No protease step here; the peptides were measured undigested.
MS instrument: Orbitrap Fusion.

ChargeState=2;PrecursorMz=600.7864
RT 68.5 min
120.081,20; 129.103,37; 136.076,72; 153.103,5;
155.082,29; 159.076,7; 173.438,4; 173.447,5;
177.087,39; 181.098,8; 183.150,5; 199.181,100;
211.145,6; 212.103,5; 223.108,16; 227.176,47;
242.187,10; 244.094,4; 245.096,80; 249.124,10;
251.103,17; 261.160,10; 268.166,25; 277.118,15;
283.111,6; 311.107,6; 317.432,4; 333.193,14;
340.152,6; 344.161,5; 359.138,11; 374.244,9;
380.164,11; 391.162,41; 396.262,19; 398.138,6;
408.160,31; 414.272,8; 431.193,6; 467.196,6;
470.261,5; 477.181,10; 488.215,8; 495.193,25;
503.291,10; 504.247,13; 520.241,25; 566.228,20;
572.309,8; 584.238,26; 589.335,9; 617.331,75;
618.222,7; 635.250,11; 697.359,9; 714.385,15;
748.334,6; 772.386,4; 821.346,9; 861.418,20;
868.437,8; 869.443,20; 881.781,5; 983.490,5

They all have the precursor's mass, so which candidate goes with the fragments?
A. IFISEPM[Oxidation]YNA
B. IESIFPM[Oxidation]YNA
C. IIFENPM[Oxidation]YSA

Result: C, IIFENPM[Oxidation]YSA.

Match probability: 99%
Labelled peaks: immonium F 120.08, immonium Y 136.08, y2-H2O 159.08, y2 177.09, a2 199.18, int NP 212.10, int YS-CO 223.11, b2 227.18, int EN 244.09, int PM[Oxidation] 245.10, int FE-CO 249.12, int YS 251.10, int IF 261.16, int FE 277.12, int M[Oxidation]Y-CO 283.11, int M[Oxidation]Y 311.11, y3 340.15, int NPM[Oxidation] 359.14, b3 374.24, int FEN 391.16, int M[Oxidation]YS 398.14, int PM[Oxidation]Y 408.16, int FENP 488.22, int PM[Oxidation]YS 495.19, b4 503.29, int IFEN 504.25, y5-CH4SO 520.24, y5-H2O 566.23, y5 584.24, a5 589.34, b5 617.33, b6-NH3 697.36, b6 714.39, b7 861.42